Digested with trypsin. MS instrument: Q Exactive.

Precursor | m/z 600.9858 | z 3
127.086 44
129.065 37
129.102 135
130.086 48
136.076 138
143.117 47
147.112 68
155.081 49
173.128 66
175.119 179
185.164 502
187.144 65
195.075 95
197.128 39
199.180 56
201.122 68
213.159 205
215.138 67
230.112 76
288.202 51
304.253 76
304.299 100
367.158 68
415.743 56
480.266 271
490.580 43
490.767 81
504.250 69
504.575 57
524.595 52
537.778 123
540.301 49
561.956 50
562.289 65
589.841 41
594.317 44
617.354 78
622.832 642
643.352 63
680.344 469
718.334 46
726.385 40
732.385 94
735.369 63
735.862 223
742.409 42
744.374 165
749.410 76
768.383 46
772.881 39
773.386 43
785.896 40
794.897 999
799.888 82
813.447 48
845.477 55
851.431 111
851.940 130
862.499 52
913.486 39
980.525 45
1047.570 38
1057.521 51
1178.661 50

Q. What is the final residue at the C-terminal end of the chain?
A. R = arginine.

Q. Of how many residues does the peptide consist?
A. Number of residues: 16.

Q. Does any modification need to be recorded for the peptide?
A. Negative.

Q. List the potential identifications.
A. VLTQDGLDEAVESLRR (confidence 99%)

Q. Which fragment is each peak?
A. 173.128 [internal SL-CO]; 175.119 [y1+]; 185.164 [a2+]; 187.144 [internal LT-CO]; 197.128 [internal LT-H2O]; 201.122 [internal SL]; 213.159 [b2+]; 215.138 [internal LT]; 230.112 [internal TQ]; 415.743 [y7++]; 480.266 [y8++]; 537.778 [y9++]; 594.317 [y10++]; 622.832 [y11++]; 643.352 [y5-NH3+]; 680.344 [y12++]; 735.369 [y13-H2O++]; 735.862 [y13-NH3++]; 744.374 [y13++]; 785.896 [y14-H2O++]; 794.897 [y14++]; 813.447 [y7-NH3+]; 851.431 [y15++]; 1057.521 [y9-NH3+]

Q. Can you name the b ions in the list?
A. b2.

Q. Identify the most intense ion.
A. m/z 794.897 is due to y14++, that is, the last 14 residues (TQDGLDEAVESLRR), charge 2+.